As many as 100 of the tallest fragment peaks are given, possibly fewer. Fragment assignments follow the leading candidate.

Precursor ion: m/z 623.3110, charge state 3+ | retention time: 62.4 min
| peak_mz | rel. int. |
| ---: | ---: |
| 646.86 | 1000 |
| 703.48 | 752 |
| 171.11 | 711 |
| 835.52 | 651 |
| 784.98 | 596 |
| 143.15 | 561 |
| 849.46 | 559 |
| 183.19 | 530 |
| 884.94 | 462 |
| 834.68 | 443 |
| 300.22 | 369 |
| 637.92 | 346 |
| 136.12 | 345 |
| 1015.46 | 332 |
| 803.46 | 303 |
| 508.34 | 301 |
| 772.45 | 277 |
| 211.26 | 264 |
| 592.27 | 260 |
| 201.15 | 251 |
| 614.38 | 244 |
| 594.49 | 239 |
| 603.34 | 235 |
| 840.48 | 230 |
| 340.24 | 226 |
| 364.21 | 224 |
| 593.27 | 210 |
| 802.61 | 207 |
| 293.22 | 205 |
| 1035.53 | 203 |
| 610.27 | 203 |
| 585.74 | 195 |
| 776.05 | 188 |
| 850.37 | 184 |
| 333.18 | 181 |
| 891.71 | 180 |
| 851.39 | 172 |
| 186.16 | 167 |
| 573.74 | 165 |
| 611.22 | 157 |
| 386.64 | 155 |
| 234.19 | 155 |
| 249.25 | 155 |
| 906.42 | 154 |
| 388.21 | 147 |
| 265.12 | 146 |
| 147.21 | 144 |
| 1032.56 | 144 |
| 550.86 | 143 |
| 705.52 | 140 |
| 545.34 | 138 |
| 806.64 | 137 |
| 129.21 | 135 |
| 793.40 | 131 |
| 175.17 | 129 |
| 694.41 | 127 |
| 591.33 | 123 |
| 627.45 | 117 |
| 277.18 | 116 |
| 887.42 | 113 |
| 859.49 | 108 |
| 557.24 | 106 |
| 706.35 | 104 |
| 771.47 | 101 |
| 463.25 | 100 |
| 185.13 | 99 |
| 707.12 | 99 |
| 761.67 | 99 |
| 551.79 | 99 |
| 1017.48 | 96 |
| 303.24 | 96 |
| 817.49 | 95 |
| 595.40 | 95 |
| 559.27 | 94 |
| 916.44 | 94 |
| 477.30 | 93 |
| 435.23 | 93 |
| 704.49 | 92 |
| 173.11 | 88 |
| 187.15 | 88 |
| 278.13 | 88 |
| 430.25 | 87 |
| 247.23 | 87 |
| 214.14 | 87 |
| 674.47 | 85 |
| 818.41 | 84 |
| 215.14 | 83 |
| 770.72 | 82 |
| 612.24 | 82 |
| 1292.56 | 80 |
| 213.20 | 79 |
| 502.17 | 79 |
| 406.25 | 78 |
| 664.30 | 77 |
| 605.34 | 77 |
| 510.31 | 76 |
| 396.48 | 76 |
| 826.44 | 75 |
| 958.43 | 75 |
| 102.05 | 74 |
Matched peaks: 136.12 = immonium Y; 143.15 = a2+; 147.21 = y1+; 171.11 = b2+; 234.19 = y2+; 300.22 = b3+; 333.18 = y3+; 430.25 = y4-H2O+; 463.25 = b4+; 508.34 = y10++; 545.34 = y5+; 603.34 = y11++; 646.86 = y12++; 703.48 = y13++; 772.45 = y7+; 784.98 = y14++; 849.46 = y15++; 884.94 = y16++; 887.42 = y8+; 958.43 = y9+; 1015.46 = y10+; 1292.56 = y12+
Candidate: VAEYLSW[Trp->Kynurenin]GADARPDVSK
Posterior probability: 90%
PTMs: oxidation to kynurenine on W7
Monoisotopic mass: 1866.9112 Da
Cleavages seen: 14 of 16
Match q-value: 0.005
Protein: Uncharacterized protein (SPN3US_0022, G5DEB5)
Residues: 347-363
Taxon: Salmonella phage

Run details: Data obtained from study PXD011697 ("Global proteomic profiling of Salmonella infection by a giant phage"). Derived from Salmonella phage SPN3US. Conditions of this sample: material: cells; medium: M9CA medium with glucose. Enzyme: trypsin. Recorded on Orbitrap Fusion Lumos. Expect fragment mass errors of up to 0.5 m/z.